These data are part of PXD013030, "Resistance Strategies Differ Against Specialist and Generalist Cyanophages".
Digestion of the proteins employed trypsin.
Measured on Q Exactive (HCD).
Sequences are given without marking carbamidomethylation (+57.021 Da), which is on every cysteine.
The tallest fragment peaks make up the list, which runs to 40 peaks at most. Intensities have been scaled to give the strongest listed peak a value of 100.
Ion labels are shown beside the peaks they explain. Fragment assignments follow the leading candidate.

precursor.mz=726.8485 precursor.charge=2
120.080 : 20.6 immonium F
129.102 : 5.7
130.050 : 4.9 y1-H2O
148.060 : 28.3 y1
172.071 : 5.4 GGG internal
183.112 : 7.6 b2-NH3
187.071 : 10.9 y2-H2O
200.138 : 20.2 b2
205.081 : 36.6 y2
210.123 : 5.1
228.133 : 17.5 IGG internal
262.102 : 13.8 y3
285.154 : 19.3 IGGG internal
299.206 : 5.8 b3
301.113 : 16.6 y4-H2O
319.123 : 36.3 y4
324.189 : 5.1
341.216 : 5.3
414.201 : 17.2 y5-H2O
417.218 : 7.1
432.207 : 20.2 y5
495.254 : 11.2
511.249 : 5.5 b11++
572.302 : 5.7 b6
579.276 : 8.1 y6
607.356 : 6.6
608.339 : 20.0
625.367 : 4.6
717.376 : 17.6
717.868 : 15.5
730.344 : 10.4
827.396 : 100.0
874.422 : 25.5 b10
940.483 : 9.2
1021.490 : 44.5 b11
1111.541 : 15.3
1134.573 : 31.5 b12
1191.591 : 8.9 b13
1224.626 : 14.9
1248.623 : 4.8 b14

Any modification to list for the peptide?
No modifications to list.

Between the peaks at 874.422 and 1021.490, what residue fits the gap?
The difference is 147.068, which corresponds to phenylalanine (F), residue mass 147.068.

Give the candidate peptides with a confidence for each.
KAVSADSSGAFIGGGE [0.99]